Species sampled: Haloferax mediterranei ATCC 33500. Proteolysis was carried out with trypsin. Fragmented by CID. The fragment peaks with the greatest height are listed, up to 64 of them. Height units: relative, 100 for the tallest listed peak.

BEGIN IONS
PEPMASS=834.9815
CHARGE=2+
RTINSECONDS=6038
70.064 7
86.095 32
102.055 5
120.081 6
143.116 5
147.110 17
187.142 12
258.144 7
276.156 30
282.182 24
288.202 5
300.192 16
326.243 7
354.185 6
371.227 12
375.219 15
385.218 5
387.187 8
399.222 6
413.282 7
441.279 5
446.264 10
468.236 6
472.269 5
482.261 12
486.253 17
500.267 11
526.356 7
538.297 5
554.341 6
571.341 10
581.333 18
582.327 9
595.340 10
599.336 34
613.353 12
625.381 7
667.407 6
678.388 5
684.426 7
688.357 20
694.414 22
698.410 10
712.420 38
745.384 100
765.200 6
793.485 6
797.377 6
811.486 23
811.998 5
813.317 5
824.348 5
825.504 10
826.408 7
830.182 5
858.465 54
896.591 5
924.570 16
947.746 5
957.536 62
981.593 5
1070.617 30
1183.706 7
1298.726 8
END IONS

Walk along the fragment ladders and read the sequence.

Neutral mass 1667.948 Da (precursor m/z 834.9815, 2+).

y series, C-terminal residue first, counted from water plus a proton (19.018):
y1 147.110: +128.092 = K
y2 276.156: +129.046 = E
y3 375.219: +99.063 = V
y4 446.264: +71.045 = A
y 688.357: +242.093 = a gap that may be N + Q (this step gives no order)
y 745.384: +57.027 = G
y 858.465: +113.081 = L/I
y 957.536: +99.071 = V
y 1070.617: +113.081 = L/I
y 1183.706: +113.089 = L/I
y 1298.726: +115.020 = D
MH+ exceeds the last y ion by 370.23, corresponding to an unread stretch

With a proton (1.007) as the starting point, the b ladder from the N-terminus reads:
b 300.192: +299.185 = an unread stretch
b 371.227: +71.035 = A
b 486.253: +115.026 = D
b 599.336: +113.083 = L/I
b 712.420: +113.084 = L/I
b 811.486: +99.066 = V
b 924.570: +113.084 = L/I
b 981.593: +57.023 = G

These singly charged ions give only part of the sequence: <gap 299.185>ADLLVLG<gap 242.093>AVEK. Mass does not tell L from I, so L stands for either.

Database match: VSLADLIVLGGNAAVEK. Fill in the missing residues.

Gap 299.185 -> VSL (299.185)
Gap 242.093 -> GNA (242.102)
The peptide's calculated mass is 1667.946 Da.

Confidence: confident
Fragment assignments: 86.095: immonium L/I | 102.055: immonium E | 147.110: y1 | 258.144: y2-18 | 276.156: y2 | 282.182: b3-18 | 300.192: b3 | 326.243: int LIV | 371.227: b4 | 375.219: y3 | 387.187: int SLAD | 446.264: y4 | 486.253: b5 | 500.267: y5-17 | 571.341: a6 | 581.333: b6-18 | 599.336: b6 | 684.426: a7 | 688.357: y7 | 694.414: b7-18 | 712.420: b7 | 745.384: y8 | 793.485: b8-18 | 811.486: b8 | 858.465: y9 | 924.570: b9 | 957.536: y10 | 981.593: b10 | 1070.617: y11 | 1183.706: y12 | 1298.726: y13